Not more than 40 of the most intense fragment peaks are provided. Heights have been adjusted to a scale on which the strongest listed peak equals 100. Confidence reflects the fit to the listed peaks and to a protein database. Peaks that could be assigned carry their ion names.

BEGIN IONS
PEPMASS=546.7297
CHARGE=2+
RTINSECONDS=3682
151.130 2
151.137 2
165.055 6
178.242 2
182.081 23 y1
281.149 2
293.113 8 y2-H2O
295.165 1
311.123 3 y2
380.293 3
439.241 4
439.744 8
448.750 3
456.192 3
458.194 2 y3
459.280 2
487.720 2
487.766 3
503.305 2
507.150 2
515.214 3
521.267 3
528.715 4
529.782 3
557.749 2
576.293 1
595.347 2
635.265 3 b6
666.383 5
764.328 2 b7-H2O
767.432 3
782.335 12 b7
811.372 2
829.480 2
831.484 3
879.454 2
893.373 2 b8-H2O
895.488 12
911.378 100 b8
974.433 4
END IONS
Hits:
1. FPSESSFEY (0.90)
Mods: none
Theoretical neutral mass: 1091.4448 Da
Matched intensity: 61%
Bonds covered: 3 of 8
Order not fixed by the main ion series: F1-S6

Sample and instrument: This sample is of Homo sapiens origin. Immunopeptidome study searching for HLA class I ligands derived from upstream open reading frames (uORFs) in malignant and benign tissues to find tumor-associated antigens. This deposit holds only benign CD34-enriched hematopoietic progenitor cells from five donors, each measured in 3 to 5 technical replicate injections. The sample: material: CD34-enriched hematopoietic progenitor cells from mobilized blood; clinical group: benign (no hematological malignancy); extract: HLA class I peptides (W6/32 immunoaffinity); method: nano-LC-MS/MS, Orbitrap Fusion Lumos, CID, positive. These peptides were analyzed without prior protease digestion. Fragmented by CID.